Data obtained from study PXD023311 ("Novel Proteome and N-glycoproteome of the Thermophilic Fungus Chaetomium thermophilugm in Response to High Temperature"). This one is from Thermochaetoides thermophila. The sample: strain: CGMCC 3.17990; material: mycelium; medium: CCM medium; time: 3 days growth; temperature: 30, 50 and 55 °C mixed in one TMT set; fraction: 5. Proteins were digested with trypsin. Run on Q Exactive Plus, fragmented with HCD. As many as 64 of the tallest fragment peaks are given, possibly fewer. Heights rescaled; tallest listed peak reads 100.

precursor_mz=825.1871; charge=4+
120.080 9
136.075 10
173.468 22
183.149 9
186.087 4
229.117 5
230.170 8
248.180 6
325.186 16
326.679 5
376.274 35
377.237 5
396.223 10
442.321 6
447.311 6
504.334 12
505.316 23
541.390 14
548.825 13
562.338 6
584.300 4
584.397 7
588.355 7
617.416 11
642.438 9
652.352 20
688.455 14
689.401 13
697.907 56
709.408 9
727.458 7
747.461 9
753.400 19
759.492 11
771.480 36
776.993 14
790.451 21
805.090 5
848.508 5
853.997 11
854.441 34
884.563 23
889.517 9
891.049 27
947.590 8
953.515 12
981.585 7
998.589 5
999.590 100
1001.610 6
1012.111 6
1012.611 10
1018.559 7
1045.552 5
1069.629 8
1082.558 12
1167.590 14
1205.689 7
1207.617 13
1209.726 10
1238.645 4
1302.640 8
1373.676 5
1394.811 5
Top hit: [TMT6plex]-VLVTEIDPINALQAAM[Oxidation]AGYEVTTM[Oxidation]EK[TMT6plex]
Match probability: 0.99
Precursor mass error: -2.9 ppm
Explained intensity: 58%
Cleavages seen: 17 of 25
From protein: Adenosylhomocysteinase (CTHT_0031560, G0S4M7)
Measured neutral mass: 3296.719 Da
Residues the ladder does not order: V1-L2, P8-I9, N10-A11, L12-M16, G18-Y19
Annotated peaks:
120.080 9 n/a
136.075 10 immonium Y
173.468 22 n/a
183.149 9 n/a
186.087 4 internal NA
229.117 5 internal ID
230.170 8 whole tag
248.180 6 n/a
325.186 16 internal PIN
326.679 5 y3++
376.274 35 y1
377.237 5 n/a
396.223 10 internal PINA
442.321 6 b2
447.311 6 n/a
504.334 12 n/a
505.316 23 y2
541.390 14 b3
548.825 13 n/a
562.338 6 n/a
584.300 4 n/a
584.397 7 n/a
588.355 7 y3-CH4SO
617.416 11 n/a
642.438 9 b4
652.352 20 y3
688.455 14 n/a
689.401 13 y4-CH4SO
697.907 56 n/a
709.408 9 n/a
727.458 7 n/a
747.461 9 n/a
753.400 19 y4
759.492 11 n/a
771.480 36 b5
776.993 14 n/a
790.451 21 y5-CH4SO
805.090 5 n/a
848.508 5 n/a
853.997 11 n/a
854.441 34 y5
884.563 23 b6
889.517 9 y6-CH4SO
891.049 27 n/a
947.590 8 n/a
953.515 12 y6
981.585 7 b7-H2O
998.589 5 n/a
999.590 100 b7
1001.610 6 n/a
1012.111 6 n/a
1012.611 10 n/a
1018.559 7 y7-CH4SO
1045.552 5 n/a
1069.629 8 n/a
1082.558 12 y7
1167.590 14 n/a
1205.689 7 n/a
1207.617 13 n/a
1209.726 10 b9
1238.645 4 y9-CH4SO
1302.640 8 y9
1373.676 5 y10
1394.811 5 b11